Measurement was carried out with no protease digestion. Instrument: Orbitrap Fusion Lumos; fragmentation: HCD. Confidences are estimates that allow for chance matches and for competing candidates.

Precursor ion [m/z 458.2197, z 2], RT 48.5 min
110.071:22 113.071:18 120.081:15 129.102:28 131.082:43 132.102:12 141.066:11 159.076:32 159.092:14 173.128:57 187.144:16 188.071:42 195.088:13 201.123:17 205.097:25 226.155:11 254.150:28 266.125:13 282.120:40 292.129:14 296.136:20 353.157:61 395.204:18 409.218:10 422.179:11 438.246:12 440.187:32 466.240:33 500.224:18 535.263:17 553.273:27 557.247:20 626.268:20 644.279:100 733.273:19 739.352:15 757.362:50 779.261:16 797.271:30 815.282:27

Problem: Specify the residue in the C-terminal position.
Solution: That is tryptophan (W).

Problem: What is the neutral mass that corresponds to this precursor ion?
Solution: 914.425 Da. Working: subtract the proton mass 1.00728 from the m/z, then multiply by 2.

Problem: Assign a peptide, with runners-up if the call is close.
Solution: GTLSGHASW (confidence 99%)

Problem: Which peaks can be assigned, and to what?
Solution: imm H (110.071); a2 (131.082); b2-H2O (141.066); b2 (159.076); imm W (159.092); internal LS-CO (173.128); internal GH (195.088); internal LS (201.123); y1 (205.097); b3-H2O (254.150); internal GHA (266.125); internal SGH (282.120); y2 (292.129); internal HAS (296.136); internal SGHA (353.157); internal LSGH (395.204); y4 (500.224); b6-H2O (535.263); b6 (553.273); y5 (557.247); y6-H2O (626.268); y6 (644.279); y7-H2O (739.352); y7 (757.362)

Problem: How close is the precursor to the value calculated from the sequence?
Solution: The error is +0.2 ppm, given a calculated m/z of 458.2196.

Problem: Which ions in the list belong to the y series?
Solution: y1, y2, y4, y5, y6 and y7.

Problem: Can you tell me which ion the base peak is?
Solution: The ion at m/z 644.279 is y6, corresponding to the last 6 residues (SGHASW), charge 1+.

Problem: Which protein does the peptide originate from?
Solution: Superkiller complex protein 8 (SKIC8, Q9GZS3), residues 226 to 234.